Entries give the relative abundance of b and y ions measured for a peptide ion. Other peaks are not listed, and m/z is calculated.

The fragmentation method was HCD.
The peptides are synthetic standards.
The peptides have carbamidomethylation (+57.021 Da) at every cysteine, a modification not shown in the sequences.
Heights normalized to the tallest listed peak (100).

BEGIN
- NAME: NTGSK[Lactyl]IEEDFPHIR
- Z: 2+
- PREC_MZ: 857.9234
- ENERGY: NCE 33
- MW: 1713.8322
#ProductMz Relative Annotation
175.119 38 y1
216.098 39 b2
273.119 7 b3
288.203 11 y2
360.151 10 b4
425.262 6 y3
522.315 60 y4
560.267 6 b5
669.383 75 y5
784.410 18 y6
913.453 34 y7
1042.495 100 y8
1155.579 82 y9
1355.695 26 y10
1442.727 12 y11
1499.749 24 y12
END

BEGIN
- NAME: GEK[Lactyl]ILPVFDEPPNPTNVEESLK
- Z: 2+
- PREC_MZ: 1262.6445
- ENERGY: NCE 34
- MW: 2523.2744
#ProductMz Relative Annotation
147.113 3 y1
187.071 4 b2
260.197 1 y2
347.229 4 y3
387.187 100 b3
476.271 7 y4
500.271 22 b4
605.314 8 y5
613.356 3 b5
662.841 5 y12²⁺
704.383 4 y6
818.425 4 y7
919.473 2 y8
1016.526 28 y9
1130.569 6 y10
1227.622 10 y11
1324.674 48 y12
1453.717 3 y13
1568.744 3 y14
1715.812 3 y15
1911.933 4 y17
END

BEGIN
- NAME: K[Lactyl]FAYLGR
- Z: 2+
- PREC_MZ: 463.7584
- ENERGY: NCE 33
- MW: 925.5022
#ProductMz Relative Annotation
175.119 19 y1
232.140 9 y2
345.224 10 y3
348.192 10 b2
419.229 12 b3
508.288 22 y4
579.325 100 y5
726.393 53 y6
END

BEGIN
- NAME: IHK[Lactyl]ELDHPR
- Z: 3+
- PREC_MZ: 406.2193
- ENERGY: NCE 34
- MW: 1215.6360
#ProductMz Relative Annotation
175.119 62 y1
205.119 9 y3²⁺
251.150 12 b2
272.172 54 y2
409.231 100 y3
451.266 5 b3
483.754 5 y7²⁺
524.258 7 y4
552.283 5 y8²⁺
580.309 6 b4
637.342 11 y5
766.384 13 y6
966.500 5 y7
END

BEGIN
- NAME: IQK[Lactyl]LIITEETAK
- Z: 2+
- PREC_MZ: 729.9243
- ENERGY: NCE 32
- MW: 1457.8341
#ProductMz Relative Annotation
147.113 20 y1
218.150 13 y2
242.150 64 b2
319.198 18 y3
442.266 100 b3
448.240 14 y4
452.753 1 y8²⁺
555.350 30 b4
577.283 13 y5
609.353 8 y10²⁺
668.434 7 b5
673.382 11 y11²⁺
678.330 56 y6
781.518 1 b6
791.415 68 y7
882.566 1 b7
904.499 81 y8
1011.608 1 b8
1017.583 70 y9
1140.651 1 b9
1217.699 77 y10
1345.757 1 y11
END

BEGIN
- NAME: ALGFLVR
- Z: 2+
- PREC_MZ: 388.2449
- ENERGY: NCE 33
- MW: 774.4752
#ProductMz Relative Annotation
175.119 48 y1
185.128 12 b2
242.150 4 b3
274.187 5 y2
387.271 9 y3
534.340 8 y4
591.361 100 y5
704.445 4 y6
END

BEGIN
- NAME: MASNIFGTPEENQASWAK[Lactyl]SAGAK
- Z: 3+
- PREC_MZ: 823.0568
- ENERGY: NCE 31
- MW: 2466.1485
#ProductMz Relative Annotation
147.113 81 y1
203.085 23 b2
218.150 13 y2
275.171 41 y3
346.208 52 y4
352.701 5 y7²⁺
404.160 35 b4
433.241 85 y5
489.256 8 y9²⁺
517.244 21 b5
633.357 60 y6
704.394 55 y7
721.334 3 b7
774.868 35 y14²⁺
822.381 24 b8
890.473 46 y8
902.429 7 y17²⁺
919.434 21 b9
977.505 100 y9
1048.477 4 b10
1048.542 79 y10
1061.481 3 b19²⁺
1176.601 6 y11
1419.621 3 b13
1419.686 7 y13
1746.829 12 y16
1803.851 2 y17
END

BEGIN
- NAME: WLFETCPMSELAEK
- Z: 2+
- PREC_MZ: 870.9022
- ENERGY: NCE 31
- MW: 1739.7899
#ProductMz Relative Annotation
147.113 18 y1
300.171 100 b2
347.193 18 y3
447.239 16 b3
452.726 2 y8²⁺
460.277 17 y4
532.741 5 y9²⁺
576.282 6 b4
589.319 6 y5
676.351 6 y6
721.321 2 y12²⁺
777.863 4 y13²⁺
807.392 1 y7
904.444 62 y8
1064.475 22 y9
1165.523 25 y10
1281.528 2 b10
1294.565 25 y11
1441.634 24 y12
1554.718 1 y13
END

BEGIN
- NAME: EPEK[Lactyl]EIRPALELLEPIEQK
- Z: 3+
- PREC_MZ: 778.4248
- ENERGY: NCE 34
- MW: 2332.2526
#ProductMz Relative Annotation
147.113 14 y1
227.103 5 b2
259.153 2 y4²⁺
275.171 22 y2
307.679 7 y5²⁺
404.214 19 y3
517.298 4 y4
614.351 100 y5
618.335 3 b10²⁺
739.398 2 b12²⁺
743.393 21 y6
768.443 13 y13²⁺
795.940 4 b13²⁺
824.985 10 y14²⁺
856.477 23 y7
860.462 2 b14²⁺
889.507 14 y15²⁺
969.562 13 y8
989.565 7 y16²⁺
1054.086 4 y17²⁺
1098.604 8 y9
1211.688 2 y10
1379.778 4 y12
1477.790 2 b12
1590.874 2 b13
1719.916 2 b14
END

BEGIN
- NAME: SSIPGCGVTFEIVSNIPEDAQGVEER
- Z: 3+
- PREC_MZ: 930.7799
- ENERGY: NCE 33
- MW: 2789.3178
#ProductMz Relative Annotation
175.071 2 b2
175.119 6 y1
288.155 2 b3
304.162 6 y2
385.208 1 b4
433.204 5 y3
532.273 2 y4
565.260 14 y10²⁺
589.294 8 y5
621.802 1 y11²⁺
717.353 3 y6
758.350 1 b8
788.390 14 y7
859.398 1 b9
903.417 10 y8
1006.466 1 b10
1032.459 6 y9
1129.512 100 y10
1135.509 6 b11
1242.596 3 y11
1248.593 3 b12
1347.661 1 b13
1356.639 3 y12
1443.671 6 y13
1542.740 2 y14
1548.736 1 b15
END